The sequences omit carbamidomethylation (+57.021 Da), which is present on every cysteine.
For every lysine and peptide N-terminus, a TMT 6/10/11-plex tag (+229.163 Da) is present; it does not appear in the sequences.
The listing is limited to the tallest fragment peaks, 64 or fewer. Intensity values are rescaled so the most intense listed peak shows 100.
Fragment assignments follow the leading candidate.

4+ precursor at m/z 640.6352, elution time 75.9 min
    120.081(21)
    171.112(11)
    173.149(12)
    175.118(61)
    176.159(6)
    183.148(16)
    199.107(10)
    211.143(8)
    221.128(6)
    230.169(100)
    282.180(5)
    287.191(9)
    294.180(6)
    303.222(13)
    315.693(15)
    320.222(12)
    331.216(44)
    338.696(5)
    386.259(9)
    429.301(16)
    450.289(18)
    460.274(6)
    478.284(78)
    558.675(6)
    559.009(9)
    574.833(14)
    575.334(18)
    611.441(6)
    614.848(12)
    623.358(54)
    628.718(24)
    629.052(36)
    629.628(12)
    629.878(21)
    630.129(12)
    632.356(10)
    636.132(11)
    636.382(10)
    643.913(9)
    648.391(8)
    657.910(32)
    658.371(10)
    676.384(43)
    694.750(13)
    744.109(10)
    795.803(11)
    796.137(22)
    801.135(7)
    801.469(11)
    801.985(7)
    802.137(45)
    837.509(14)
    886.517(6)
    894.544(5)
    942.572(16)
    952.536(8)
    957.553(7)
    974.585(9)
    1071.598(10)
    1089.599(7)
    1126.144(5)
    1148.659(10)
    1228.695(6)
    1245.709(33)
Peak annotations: y_1 (175.118), y_6 (952.536), y_8 (1148.659), y_8^2 (574.833), y_9 (1245.709), y_9^2 (623.358), y_10^2 (801.985), y_11^2 (837.509), y_11^3 (558.675), y_13^2 (942.572), y_13^3 (628.718), y_15^3 (694.750), b_1 (331.216), b_2 (478.284), b_3 (575.334), b_4 (676.384), b_6 (886.517), b_7 (957.553), b_8^2 (657.910), b_16^3 (795.803), y_3-NH3^2 (315.693), y_9-NH3^2 (614.848), b_2-H2O (460.274), b_4-H2O (658.371), a_1 (303.222), a_2 (450.289), a_4 (648.391), precursor-H2O^4 (636.132), precursor-NH3^4 (636.382), int PT-CO (171.112), int PI-CO (183.148), int PT (199.107), int PI (211.143), int PIA (282.180), int PPV (294.180), int AK (429.301), imm. F (120.081), intact tag (230.169), y_11^3 iso1 (559.009), y_13^3 iso1 (629.052), b_16^3 iso1 (796.137)
Best hit: TFPTPIAKPPVFTGKDR 99%
Mods: only the fixed ones | Matched intensity: 78% | From protein: Lipoamide acyltransferase component of branched-chain alpha-keto acid dehydrogenase complex, mitochondrial (Dbt, P53395) | Precursor neutral mass: 2558.512 Da | Order not shown by the fragments: P5-I6, P10-V11, F12-D16

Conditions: This sample is of Mus musculus origin. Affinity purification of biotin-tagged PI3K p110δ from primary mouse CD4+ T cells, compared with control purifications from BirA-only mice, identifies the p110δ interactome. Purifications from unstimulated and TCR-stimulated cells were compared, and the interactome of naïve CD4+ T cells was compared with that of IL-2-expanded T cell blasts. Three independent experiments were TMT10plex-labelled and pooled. Sample conditions: material: CD4+ T cell blasts; extract: streptavidin affinity purification; mixed: p110δ-AviTag vs control pull-down, unstimulated vs TCR-stimulated. Proteolysis: trypsin. Instrument = Q Exactive Plus; fragmentation = HCD.